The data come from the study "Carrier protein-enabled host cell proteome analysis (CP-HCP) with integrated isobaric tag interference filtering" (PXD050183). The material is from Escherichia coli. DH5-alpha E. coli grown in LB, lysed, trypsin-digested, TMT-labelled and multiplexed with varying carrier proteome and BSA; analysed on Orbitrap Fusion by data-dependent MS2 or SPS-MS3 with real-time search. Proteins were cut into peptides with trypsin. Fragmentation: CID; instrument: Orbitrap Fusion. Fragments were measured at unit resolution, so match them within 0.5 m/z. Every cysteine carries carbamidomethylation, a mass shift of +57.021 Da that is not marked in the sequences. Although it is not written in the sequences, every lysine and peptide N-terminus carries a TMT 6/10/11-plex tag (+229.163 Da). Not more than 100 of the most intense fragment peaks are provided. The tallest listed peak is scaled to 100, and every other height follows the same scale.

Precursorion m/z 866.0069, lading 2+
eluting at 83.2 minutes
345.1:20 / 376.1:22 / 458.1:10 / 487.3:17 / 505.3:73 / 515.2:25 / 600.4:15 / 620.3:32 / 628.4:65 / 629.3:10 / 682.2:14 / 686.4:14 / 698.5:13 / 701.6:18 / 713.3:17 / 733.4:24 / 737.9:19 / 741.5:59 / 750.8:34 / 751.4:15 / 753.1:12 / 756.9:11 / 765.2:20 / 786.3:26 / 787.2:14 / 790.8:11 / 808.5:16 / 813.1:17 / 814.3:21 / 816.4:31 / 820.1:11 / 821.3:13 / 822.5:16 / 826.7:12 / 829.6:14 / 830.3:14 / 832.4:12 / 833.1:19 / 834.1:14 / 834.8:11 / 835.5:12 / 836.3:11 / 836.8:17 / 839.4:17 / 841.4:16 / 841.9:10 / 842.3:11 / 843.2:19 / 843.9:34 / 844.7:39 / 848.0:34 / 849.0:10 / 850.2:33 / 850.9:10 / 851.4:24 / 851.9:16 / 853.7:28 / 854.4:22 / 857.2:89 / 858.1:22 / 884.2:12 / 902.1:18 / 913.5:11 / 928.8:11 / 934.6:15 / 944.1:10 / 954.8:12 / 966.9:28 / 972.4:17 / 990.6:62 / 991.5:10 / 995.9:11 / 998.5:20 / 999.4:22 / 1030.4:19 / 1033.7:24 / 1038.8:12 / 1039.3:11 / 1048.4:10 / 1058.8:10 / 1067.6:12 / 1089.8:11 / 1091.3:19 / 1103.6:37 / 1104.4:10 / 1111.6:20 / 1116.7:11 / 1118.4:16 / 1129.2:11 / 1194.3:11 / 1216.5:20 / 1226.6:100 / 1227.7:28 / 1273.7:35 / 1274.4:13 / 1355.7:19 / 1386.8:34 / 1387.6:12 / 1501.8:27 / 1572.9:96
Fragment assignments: [(376.1, "y1"), (505.3, "y2"), (620.3, "y3"), (733.4, "y4"), (990.6, "y6"), (1103.6, "y7"), (1273.7, "y9"), (1386.8, "y10"), (345.1, "b1"), (458.1, "b2"), (515.2, "b3"), (628.4, "b4"), (741.5, "b5"), (998.5, "b7"), (1111.6, "b8"), (1226.6, "b9"), (1355.7, "b10"), (487.3, "a3 or y2-H2O"), (857.2, "parent-H2O²⁺"), (629.3, "b4 iso1"), (991.5, "y6 iso1"), (1104.4, "y7 iso1"), (1227.7, "b9 iso1"), (1387.6, "y10 iso1")]
Proposed peptide: DLGLIEQIDEK (confidence 0.99)
Formula: C71[13C]8H133N15[15N]2O25 | Monoisotopic mass: 1729.9868 Da | Bond coverage: 9 of 10 | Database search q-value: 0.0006 | Protein: 3-ketoacyl-CoA thiolase (fadA, Q8X8J4) | Position in protein: 321-331 | Species: Escherichia coli | Measured neutral mass: 1729.999 Da | Stretches of unproven order: E6-Q7